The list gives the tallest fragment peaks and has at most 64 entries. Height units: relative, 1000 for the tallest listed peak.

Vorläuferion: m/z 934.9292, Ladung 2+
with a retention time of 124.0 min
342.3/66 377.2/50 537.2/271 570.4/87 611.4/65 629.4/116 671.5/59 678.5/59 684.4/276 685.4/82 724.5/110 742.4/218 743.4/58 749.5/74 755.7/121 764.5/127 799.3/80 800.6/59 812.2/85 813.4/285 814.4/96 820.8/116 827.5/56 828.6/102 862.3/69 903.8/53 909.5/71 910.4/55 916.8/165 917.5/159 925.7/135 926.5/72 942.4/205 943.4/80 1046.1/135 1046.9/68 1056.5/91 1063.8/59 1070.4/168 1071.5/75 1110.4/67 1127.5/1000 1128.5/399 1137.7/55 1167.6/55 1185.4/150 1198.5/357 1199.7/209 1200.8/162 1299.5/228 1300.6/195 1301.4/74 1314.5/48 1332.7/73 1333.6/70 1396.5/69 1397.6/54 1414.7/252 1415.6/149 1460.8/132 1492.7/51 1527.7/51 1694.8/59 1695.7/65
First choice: LDILDTAGQEEFC(+57.02)AMR (very high)
Calculated mass: 1867.8444 Da | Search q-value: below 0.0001 | Source protein: Ras-related protein R-Ras2 (A0A8W8JD89) | Neutral mass: 1867.844 Da | Order not shown by the fragments: L1-D2, A14-M15
Fragment assignments:
342.3/66 [b3] 377.2/50 [y3] 537.2/271 [y4] 570.4/87 [b5] 611.4/65 [?] 629.4/116 [?] 671.5/59 [b6] 678.5/59 [?] 684.4/276 [y5] 685.4/82 [y5+i] 724.5/110 [b7-18] 742.4/218 [b7] 743.4/58 [b7+i] 749.5/74 [?] 755.7/121 [?] 764.5/127 [y13^2] 799.3/80 [b8] 800.6/59 [?] 812.2/85 [?] 813.4/285 [y6] 814.4/96 [y6+i] 820.8/116 [y14^2] 827.5/56 [?] 828.6/102 [?] 862.3/69 [?] 903.8/53 [?] 909.5/71 [b9-18] 910.4/55 [?] 916.8/165 [?] 917.5/159 [?] 925.7/135 [prec-18^2] 926.5/72 [?] 942.4/205 [y7] 943.4/80 [y7+i] 1046.1/135 [?] 1046.9/68 [?] 1056.5/91 [b10] 1063.8/59 [?] 1070.4/168 [y8] 1071.5/75 [y8+i] 1110.4/67 [y9-17] 1127.5/1000 [y9] 1128.5/399 [y9+i] 1137.7/55 [?] 1167.6/55 [b11-18] 1185.4/150 [?] 1198.5/357 [y10] 1199.7/209 [y10+i] 1200.8/162 [?] 1299.5/228 [y11] 1300.6/195 [y11+i] 1301.4/74 [?] 1314.5/48 [b12-18] 1332.7/73 [b12] 1333.6/70 [b12+i] 1396.5/69 [y12-18] 1397.6/54 [?] 1414.7/252 [y12] 1415.6/149 [y12+i] 1460.8/132 [?] 1492.7/51 [b13] 1527.7/51 [y13] 1694.8/59 [b15] 1695.7/65 [b15+i]

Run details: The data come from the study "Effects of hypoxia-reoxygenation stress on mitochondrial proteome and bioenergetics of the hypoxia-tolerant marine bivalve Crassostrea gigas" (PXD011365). Biological source: Magallana gigas. Recorded for this sample: material: gill mitochondria; extract: phosphoprotein-enriched mitochondrial proteins. Cleavage enzyme: trypsin. Frag. method: CID. Low-resolution MS/MS; allow 0.5 m/z on fragment masses.